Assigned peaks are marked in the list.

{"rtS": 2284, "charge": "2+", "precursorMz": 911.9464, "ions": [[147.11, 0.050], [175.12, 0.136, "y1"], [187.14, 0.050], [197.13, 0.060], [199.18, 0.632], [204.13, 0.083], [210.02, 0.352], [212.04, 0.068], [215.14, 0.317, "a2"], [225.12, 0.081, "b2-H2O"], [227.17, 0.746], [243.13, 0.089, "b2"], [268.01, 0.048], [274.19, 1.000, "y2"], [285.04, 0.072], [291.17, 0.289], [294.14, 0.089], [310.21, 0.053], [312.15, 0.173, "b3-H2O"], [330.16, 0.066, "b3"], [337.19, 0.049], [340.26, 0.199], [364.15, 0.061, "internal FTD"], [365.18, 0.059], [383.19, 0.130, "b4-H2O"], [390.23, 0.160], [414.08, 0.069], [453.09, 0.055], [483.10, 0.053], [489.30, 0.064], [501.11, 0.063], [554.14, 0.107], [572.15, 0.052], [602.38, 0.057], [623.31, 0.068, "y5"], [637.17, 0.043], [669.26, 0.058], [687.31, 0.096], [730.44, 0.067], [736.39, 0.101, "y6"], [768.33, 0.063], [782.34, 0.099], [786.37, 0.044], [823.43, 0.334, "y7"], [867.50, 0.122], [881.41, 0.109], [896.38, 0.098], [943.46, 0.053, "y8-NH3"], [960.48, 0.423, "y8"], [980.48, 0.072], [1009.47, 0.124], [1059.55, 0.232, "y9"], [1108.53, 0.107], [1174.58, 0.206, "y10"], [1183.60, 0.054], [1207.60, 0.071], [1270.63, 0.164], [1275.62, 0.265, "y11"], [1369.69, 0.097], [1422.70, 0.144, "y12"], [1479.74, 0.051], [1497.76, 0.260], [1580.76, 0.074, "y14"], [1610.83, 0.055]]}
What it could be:
  ELSAFTDVHSLSFDVR: 99%
Modifications: none; Mass error: -6.3 ppm; Matched intensity: 42%; Backbone bonds with an ion: 12 of 15; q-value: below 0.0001; Protein match: Short-chain dehydrogenase/reductase SDR (Fjoh_0713, A5FM21); Residues: 45-60; Protein's organism: Flavobacterium johnsoniae; Observed mass: 1821.878 Da; Order not shown by the fragments: E1-L2, S12-D14

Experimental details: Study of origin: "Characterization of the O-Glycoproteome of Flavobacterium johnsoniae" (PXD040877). Origin (species): Flavobacterium johnsoniae UW101. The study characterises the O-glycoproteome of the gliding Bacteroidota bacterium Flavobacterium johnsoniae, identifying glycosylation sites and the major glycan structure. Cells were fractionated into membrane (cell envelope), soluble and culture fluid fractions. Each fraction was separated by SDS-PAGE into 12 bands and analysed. The proteins were cleaved with trypsin. The instrument was Orbitrap Fusion Lumos.